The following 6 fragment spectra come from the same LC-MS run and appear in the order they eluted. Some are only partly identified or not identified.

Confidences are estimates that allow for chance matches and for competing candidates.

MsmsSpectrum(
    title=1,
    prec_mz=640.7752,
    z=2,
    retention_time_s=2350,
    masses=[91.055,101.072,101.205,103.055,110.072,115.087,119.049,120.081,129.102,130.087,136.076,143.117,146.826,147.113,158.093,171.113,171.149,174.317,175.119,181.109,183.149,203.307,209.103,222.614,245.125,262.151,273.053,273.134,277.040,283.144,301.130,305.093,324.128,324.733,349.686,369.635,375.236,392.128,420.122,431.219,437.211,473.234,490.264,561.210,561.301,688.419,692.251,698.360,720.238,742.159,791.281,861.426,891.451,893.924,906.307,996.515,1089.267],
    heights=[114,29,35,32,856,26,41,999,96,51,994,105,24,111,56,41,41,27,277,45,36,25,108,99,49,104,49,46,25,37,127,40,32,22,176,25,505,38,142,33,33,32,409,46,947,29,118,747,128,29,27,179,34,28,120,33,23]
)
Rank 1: C[Pyro-carbamidomethyl]EFYHADLSR [moderate]
Assigned peaks:
- 110.072: immonium H
- 120.081: immonium F
- 136.076: immonium Y
- 158.093: y1-17
- 175.119: y1
- 181.109: int(HA-28)
- 209.103: int(HA)
- 245.125: y2-17
- 262.151: y2
- 273.053: b2
- 273.134: int(YH-28)
- 301.130: int(YH)
- 324.128: int(HAD)
- 349.686: y6^2
- 375.236: y3
- 392.128: a3
- 420.122: b3
- 431.219: y7^2
- 473.234: y4-17
- 490.264: y4
- 561.301: y5
- 692.251: a5
- 698.360: y6
- 720.238: b5
- 791.281: b6
- 861.426: y7
- 906.307: b7

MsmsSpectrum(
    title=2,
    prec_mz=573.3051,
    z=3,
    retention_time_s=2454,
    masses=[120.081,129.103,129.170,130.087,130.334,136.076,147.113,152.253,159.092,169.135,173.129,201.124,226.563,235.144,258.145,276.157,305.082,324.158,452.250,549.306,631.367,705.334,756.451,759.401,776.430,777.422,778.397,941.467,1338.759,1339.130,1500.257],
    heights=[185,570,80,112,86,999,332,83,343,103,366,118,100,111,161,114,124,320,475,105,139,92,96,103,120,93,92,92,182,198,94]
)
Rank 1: KPPEPLNYM[Oxidation]ELLEK isolated at M+1 [very strong]
Cleavages seen: 7 of 13
Assigned peaks:
- 129.103: y1-18
- 130.087: y1-17
- 136.076: immonium Y
- 147.113: y1
- 258.145: y2-18
- 276.157: y2
- 324.158: int(PPE)
- 452.250: b4
- 549.306: b5
- 631.367: y5
- 759.401: b7-17
- 776.430: b7
- 778.397: y6
- 941.467: y7

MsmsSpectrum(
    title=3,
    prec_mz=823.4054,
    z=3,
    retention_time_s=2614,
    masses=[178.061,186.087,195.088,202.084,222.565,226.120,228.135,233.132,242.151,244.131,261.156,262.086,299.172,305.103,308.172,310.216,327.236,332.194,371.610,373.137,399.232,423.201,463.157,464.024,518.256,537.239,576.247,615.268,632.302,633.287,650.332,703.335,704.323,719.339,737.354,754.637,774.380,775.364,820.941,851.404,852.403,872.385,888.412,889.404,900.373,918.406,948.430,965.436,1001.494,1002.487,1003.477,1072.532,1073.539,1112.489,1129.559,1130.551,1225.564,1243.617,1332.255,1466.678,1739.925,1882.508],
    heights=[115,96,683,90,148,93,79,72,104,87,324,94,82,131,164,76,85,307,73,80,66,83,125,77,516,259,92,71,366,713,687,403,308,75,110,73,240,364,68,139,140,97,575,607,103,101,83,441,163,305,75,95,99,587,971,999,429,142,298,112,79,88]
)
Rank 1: GHLDNISNNM[Oxidation]LIGAINAAN[Deamidated]GEANK [strong]; or GHLDNISNNM[Oxidation]LIGAIN[Deamidated]AANGEANK [very weak]
Precursor mass error: +7.4 ppm; Cleavages seen: 20 of 23
Assigned peaks for the leading candidate:
- 186.087: int(NA)
- 195.088: b2
- 202.084: int(SN)
- 228.135: int(NI)
- 242.151: int(IGA)
- 244.131: y2-17
- 261.156: y2
- 262.086: int(NM[Oxidation])
- 299.172: int(AIN)
- 308.172: b3
- 332.194: y3
- 373.137: int(AN[Deamidated]GE)
- 423.201: b4
- 518.256: y5
- 537.239: b5
- 615.268: y6-18
- 633.287: y6
- 650.332: b6
- 704.323: y7
- 719.339: b7-18
- 737.354: b7
- 775.364: y8
- 851.404: b8
- 852.403: b8 iso1
- 872.385: y9-17
- 889.404: y9
- 948.430: b9-17
- 965.436: b9
- 1002.487: y10
- 1073.539: y11
- 1112.489: b10
- 1130.551: y12
- 1225.564: b11
- 1243.617: y13
- 1466.678: b14

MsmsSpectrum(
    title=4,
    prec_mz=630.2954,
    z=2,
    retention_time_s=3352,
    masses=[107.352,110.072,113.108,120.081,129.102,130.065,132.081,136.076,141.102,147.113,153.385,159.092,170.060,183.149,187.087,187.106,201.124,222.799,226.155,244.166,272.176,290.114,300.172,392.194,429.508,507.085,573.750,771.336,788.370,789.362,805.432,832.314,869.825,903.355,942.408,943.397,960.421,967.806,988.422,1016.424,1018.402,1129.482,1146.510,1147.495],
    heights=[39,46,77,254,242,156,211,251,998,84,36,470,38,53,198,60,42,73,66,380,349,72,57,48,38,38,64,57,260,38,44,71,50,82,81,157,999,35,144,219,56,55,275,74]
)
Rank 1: LWGDNFFNPK with a sodium ion in place of a proton (+21.982 Da); the site is not settled [weak]
Assigned peaks:
- 120.081: immonium F
- 129.102: y1-18
- 147.113: y1
- 159.092: immonium W
- 226.155: y2-18
- 244.166: y2
- 272.176: a2
- 300.172: b2
- 573.750: y9^2
- 942.408: y8-18
- 943.397: y8-17
- 960.421: y8
- 1016.424: b8
- 1129.482: y9-17
- 1146.510: y9

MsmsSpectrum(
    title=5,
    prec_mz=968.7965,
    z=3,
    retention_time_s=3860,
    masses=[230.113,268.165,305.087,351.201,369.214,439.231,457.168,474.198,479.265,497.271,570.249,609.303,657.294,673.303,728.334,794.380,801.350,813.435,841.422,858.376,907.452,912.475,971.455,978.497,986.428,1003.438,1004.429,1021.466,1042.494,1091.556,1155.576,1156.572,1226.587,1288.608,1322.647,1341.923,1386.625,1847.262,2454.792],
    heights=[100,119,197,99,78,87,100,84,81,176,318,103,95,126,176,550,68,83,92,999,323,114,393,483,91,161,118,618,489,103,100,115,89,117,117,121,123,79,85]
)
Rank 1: QSGSNIYDGVPGITQC[Carbamidomethyl]AIAIGQSM[Oxidation]TYR isolated at M+1 [strong]
Cleavages seen: 11 of 26
Assigned peaks:
- 230.113: int(TQ)
- 268.165: int(PGI)
- 369.214: int(PGIT)
- 439.231: y3
- 457.168: b5-17
- 474.198: b5
- 497.271: int(PGITQ)
- 570.249: b6-17
- 673.303: y5
- 794.380: y7-64
- 801.350: y6
- 858.376: y7
- 971.455: y8
- 978.497: y9-64
- 1003.438: b10-18
- 1004.429: b10-17
- 1021.466: b10
- 1042.494: y9
- 1155.576: y10
- 1156.572: y10 iso1
- 1288.608: b13
- 1322.647: y12-64
- 1386.625: y12

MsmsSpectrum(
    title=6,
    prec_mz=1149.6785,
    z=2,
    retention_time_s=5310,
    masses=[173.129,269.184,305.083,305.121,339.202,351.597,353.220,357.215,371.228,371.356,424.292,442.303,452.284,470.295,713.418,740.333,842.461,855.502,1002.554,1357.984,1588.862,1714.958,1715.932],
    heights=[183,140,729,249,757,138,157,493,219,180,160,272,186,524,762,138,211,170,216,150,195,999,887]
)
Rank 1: SLVGLIPLYATLTLEPELINK isolated at M+1 [strong]
Cleavages seen: 5 of 20
Assigned peaks:
- 173.129: a2
- 339.202: b4-18
- 357.215: b4
- 442.303: a5
- 452.284: b5-18
- 470.295: b5
- 713.418: y6
- 842.461: y7
- 1714.958: y15

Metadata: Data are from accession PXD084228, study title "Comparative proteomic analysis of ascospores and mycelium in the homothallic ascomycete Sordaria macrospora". Organism of origin: Sordaria macrospora. Sample conditions: genotype: wild type; medium: SWG medium. Enzyme: trypsin. Setup: Q Exactive HF, HCD.